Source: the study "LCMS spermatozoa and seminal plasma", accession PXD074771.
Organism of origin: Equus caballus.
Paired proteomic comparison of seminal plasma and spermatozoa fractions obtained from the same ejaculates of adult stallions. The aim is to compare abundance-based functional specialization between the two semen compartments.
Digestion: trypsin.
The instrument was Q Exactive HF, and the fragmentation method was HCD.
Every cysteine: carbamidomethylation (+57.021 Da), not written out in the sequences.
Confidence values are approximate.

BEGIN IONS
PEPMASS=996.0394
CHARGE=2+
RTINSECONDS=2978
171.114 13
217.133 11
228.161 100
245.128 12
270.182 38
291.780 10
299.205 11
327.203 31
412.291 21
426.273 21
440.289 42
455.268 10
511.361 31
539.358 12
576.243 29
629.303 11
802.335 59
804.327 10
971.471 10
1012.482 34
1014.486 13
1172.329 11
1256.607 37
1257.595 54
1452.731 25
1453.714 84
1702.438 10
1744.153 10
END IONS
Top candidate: GIVLGVPVPFPIPEPDGCK
Reliability: highly likely
Could also be: none close
Precursor error: +2.2 ppm | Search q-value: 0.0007 | From protein: NPC intracellular cholesterol transporter 2 (NPC2, F7CIW5) | Residues: 76-94 | Order not shown by the fragments: G1-I2, L4-G5, P7-V8, P9-F10, P11-I12, P13-E14, P15-K19
Marked peaks:
mz,ion
171.114,b2
270.182,b3
412.291,a5
440.289,b5
455.268,internal PFPI
511.361,a6
539.358,b6
576.243,y5
802.335,y7
1012.482,y9
1256.607,y11
1452.731,y13